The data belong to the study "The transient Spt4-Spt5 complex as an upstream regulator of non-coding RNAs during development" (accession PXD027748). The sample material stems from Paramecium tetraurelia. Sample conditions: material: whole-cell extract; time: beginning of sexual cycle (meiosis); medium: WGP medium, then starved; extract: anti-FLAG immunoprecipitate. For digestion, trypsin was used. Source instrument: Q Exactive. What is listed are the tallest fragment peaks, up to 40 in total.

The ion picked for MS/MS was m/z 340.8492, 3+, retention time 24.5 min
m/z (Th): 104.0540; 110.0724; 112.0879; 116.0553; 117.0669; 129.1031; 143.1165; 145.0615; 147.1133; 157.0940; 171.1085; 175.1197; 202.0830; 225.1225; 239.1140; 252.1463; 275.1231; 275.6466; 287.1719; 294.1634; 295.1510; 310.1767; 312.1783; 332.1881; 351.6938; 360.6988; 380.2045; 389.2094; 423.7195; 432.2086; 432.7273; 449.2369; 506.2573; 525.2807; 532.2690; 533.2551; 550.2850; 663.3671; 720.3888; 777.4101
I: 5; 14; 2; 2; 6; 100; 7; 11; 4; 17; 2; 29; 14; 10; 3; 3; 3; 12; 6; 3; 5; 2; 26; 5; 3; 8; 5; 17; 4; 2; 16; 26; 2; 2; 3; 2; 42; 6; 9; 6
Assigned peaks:
110.0724,immonium H
112.0879,immonium R-NH3
117.0669,SG-CO internal
129.1031,a2
145.0615,SG internal
175.1197,y1
202.0830,SGG internal
225.1225,y3 2+
239.1140,TH internal
275.1231,HH internal
275.6466,y4 2+
295.1510,y2-NH3
312.1783,y2
332.1881,y5 2+
351.6938,y6-H2O 2+
360.6988,y6 2+
380.2045,y7-H2O 2+
389.2094,y7 2+
423.7195,b9 2+
432.2086,y3-NH3
432.7273,y8 2+
449.2369,y3
532.2690,y4-H2O
533.2551,y4-NH3
550.2850,y4
663.3671,y5
720.3888,y6
777.4101,y7
Proposed sequence: GVSGGLTHHR
Confidence: 0.99
Close rivals: nothing close
Mods: none
Calculated mass: 1019.5261 Da
Mass error: -0.3 ppm
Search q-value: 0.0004
Neutral mass: 1019.526 Da
Order not shown by the fragments: G1-V2